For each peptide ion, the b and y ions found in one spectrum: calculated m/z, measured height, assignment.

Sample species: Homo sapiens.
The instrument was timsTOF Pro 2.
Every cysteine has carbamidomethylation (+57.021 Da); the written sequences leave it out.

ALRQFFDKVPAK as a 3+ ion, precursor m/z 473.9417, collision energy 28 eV
315.203	688	y3
341.230	579	b3
414.271	287	y4
469.288	712	b4
542.366	167	y5
553.311	464	b9(2+)
601.838	679	b10(2+)
616.357	449	b5
618.348	818	y10(2+)
637.356	205	b11(2+)
657.393	999	y6
763.425	507	b6
804.461	502	y7
878.452	445	b7
1006.547	445	b8
1105.615	378	b9

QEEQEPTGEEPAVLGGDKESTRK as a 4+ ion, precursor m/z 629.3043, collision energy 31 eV
258.108	635	b2
489.254	999	y9(2+)
620.336	620	y5
630.849	948	y12(2+)
644.252	795	b5
679.375	649	y13(2+)
741.305	554	b6
743.897	635	y14(2+)
836.929	663	y16(2+)
887.453	715	y17(2+)
899.374	357	b8
935.979	642	y18(2+)
977.501	350	y9
1028.417	525	b9

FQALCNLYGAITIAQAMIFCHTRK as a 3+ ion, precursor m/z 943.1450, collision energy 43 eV
276.134	999	b2
347.171	449	b3
460.255	243	b4
582.294	513	y9(2+)
620.286	440	b5
681.842	165	y11(2+)
701.351	316	y5
788.908	463	y13(2+)
845.450	325	y14(2+)
847.413	454	b7
848.420	445	y6
909.479	683	y16(2+)
961.504	280	y7
991.011	504	y17(2+)
1010.476	490	b8
1047.553	573	y18(2+)
1104.574	756	y19(2+)
1163.581	596	y9
1184.590	431	y20(2+)
1241.132	362	y21(2+)
1251.619	312	b11
1276.650	660	y22(2+)
1291.640	280	y10
1362.677	284	y11
1576.809	422	y13

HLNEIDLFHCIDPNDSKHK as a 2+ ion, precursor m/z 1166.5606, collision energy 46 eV
284.172	999	y2
607.320	909	b5
825.421	729	y7
835.431	81	b7
982.499	630	b8
1392.673	81	b11

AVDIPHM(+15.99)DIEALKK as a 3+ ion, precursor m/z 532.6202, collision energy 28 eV
275.208	264	y2
459.329	351	y4
550.792	341	y9(2+)
569.266	197	b10(2+)
588.372	300	y5
599.318	764	y10(2+)
655.860	307	y11(2+)
701.456	178	y6
713.374	999	y12(2+)
725.374	24	b13(2+)
762.908	230	y13(2+)
816.483	346	y7
895.398	156	b8
963.518	168	y8
1100.577	89	y9
1197.630	24	y10

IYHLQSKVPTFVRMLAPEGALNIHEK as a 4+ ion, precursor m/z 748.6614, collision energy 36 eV
277.155	722	b2
371.698	528	b6(2+)
377.216	671	y6(2+)
413.214	615	y3
414.214	702	b3
435.745	610	b7(2+)
441.246	635	y8(2+)
485.279	707	b8(2+)
526.298	113	y4
527.298	277	b4
554.293	845	y10(2+)
584.330	466	b10(2+)
589.812	681	y11(2+)
640.341	405	y5
655.356	456	b5
742.388	492	b6
753.425	128	y6
789.925	522	y14(2+)
824.462	323	y7
839.459	46	y15(2+)
850.969	584	b14(2+)
870.483	394	b7
881.484	897	y8
907.511	522	b15(2+)
912.993	681	y16(2+)
943.029	282	b16(2+)
963.517	758	y17(2+)
969.552	574	b8
1010.527	379	y9
1012.043	999	y18(2+)
1056.077	425	b18(2+)
1107.579	297	y10
1120.106	215	b20(2+)
1290.212	405	b23(2+)
1422.741	394	y13

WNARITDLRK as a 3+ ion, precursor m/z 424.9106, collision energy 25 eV
416.298	999	y3
451.283	486	y7(2+)
486.801	603	y8(2+)
528.268	247	b4
531.325	419	y4
543.823	474	y9(2+)
632.373	259	y5
745.457	396	y6

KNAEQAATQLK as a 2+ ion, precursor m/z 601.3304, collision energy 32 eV
443.225	900	b4
489.303	841	y4
560.340	613	y5
571.283	752	b5
631.377	445	y6
642.321	831	b6
759.436	564	y7
814.405	702	b8
888.479	772	y8
942.464	999	b9
959.516	732	y9
1055.548	406	b10
1073.559	613	y10

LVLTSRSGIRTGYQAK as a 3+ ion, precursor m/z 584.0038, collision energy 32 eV
213.160	135	b2
218.150	86	y2
326.244	35	b3
346.208	131	y3
497.277	137	y9(2+)
509.272	116	y4
540.793	199	y10(2+)
542.335	14	b10(2+)
566.293	181	y5
592.859	222	b11(2+)
618.844	158	y11(2+)
621.370	162	b12(2+)
662.360	153	y12(2+)
702.902	187	b13(2+)
712.884	242	y13(2+)
757.457	97	b7
766.931	395	b14(2+)
769.426	999	y14(2+)
802.449	251	b15(2+)
818.960	112	y15(2+)
823.442	76	y7
993.548	62	y9

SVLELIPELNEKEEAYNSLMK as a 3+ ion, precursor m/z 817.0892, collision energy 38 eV
278.153	143	y2
300.192	412	b3
391.237	153	y3
429.234	294	b4
478.231	266	y8(2+)
542.318	328	b5
592.312	205	y5
606.800	217	y10(2+)
655.403	229	b6
671.321	136	y11(2+)
755.376	183	y6
784.885	153	y13(2+)
812.427	128	b14(2+)
826.413	200	y7
849.406	530	y14(2+)
897.933	843	y15(2+)
954.475	999	y16(2+)
955.455	210	y8
986.499	451	b17(2+)
994.582	27	b9
1011.017	227	y17(2+)
1075.538	464	y18(2+)
1084.498	215	y9
1132.080	257	y19(2+)
1212.593	138	y10
1341.635	128	y11

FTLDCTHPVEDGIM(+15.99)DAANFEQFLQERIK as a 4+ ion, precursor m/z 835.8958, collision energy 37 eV
249.123	726	b2
393.745	726	y6(2+)
438.189	999	b7(2+)
477.234	546	b4
536.250	726	b9(2+)
545.341	913	y4
658.285	690	b11(2+)
669.364	79	y10(2+)
686.796	453	b12(2+)
726.386	884	y11(2+)
761.904	625	y12(2+)
786.483	647	y6
797.423	805	y13(2+)
816.855	661	b14(2+)
854.936	604	y14(2+)
928.454	266	y15(2+)
933.552	661	y7
1013.507	913	y17(2+)
1061.610	439	y8
1071.493	496	b9
1135.542	712	y19(2+)
1190.653	510	y9
1233.602	712	y21(2+)
1372.584	639	b12
1485.668	208	b13

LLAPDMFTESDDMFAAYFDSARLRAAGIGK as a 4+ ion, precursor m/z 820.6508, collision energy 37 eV
227.175	528	b2
298.213	656	b3
516.314	643	y6
550.338	592	y11(2+)
641.333	516	b6
681.386	999	y13(2+)
762.918	598	y14(2+)
788.401	573	b7
798.436	827	y15(2+)
833.955	744	y16(2+)
889.449	713	b8
907.489	757	y17(2+)
973.009	566	y18(2+)
1018.491	675	b9
1030.523	744	y19(2+)
1088.036	865	y20(2+)
1131.552	401	y21(2+)
1196.073	782	y22(2+)
1220.550	503	b11
1246.597	57	y23(2+)
1320.132	496	y24(2+)
1335.577	331	b12
1443.165	204	y26(2+)
1613.686	554	b14